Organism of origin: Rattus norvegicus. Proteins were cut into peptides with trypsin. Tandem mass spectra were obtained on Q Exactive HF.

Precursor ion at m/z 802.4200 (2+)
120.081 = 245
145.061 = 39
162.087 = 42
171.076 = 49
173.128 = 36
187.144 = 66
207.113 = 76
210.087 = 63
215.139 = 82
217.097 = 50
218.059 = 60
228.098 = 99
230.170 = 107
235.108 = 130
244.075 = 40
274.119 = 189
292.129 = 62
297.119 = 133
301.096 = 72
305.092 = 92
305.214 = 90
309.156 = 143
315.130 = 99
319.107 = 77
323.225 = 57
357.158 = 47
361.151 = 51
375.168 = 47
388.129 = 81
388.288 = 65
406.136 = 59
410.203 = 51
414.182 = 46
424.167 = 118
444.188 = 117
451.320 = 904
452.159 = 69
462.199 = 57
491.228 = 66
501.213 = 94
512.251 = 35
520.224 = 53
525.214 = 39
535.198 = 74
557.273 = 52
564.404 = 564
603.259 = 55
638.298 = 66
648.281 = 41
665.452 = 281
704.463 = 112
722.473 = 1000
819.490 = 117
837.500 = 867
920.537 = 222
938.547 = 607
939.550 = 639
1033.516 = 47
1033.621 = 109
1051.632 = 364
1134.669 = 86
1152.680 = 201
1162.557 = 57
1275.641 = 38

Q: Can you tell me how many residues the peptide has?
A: 12 residues.

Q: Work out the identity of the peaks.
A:
ion	m/z
imm F	120.081
internal SG	145.061
internal TL-CO	187.144
a2+	207.113
internal TL	215.139
b2-H2O+	217.097
internal GC[+57.0215]	218.059
b2+	235.108
b3-H2O+	274.119
b3+	292.129
internal GC[+57.0215]T-H2O	301.096
internal SGC[+57.0215]	305.092
whole tag	305.214
internal GC[+57.0215]T	319.107
internal C[+57.0215]TL-H2O	357.158
internal C[+57.0215]TL	375.168
internal SGC[+57.0215]T	406.136
a4+	424.167
y1+	451.320
b4+	452.159
b5-H2O+	535.198
y2+	564.404
b6-H2O+	648.281
y3+	665.452
y4-H2O+	704.463
y4+	722.473
y5-H2O+	819.490
y5+	837.500
y6-H2O+	920.537
y6+	938.547
y6+ 13C	939.550
y7-H2O+	1033.621
y7+	1051.632
y8-H2O+	1134.669
y8+	1152.680

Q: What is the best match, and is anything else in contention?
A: FSGC[+57.0215]TLTDGTLK[+304.2071]
Probability correct: 0.99
Other candidates: n/a

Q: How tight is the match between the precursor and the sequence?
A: That is an error of +0.4 ppm, since the calculated m/z is 802.4197.

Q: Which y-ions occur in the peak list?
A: y1, y2, y3, y4, y5, y6, y7 and y8.

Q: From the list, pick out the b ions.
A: b2, b3 and b4.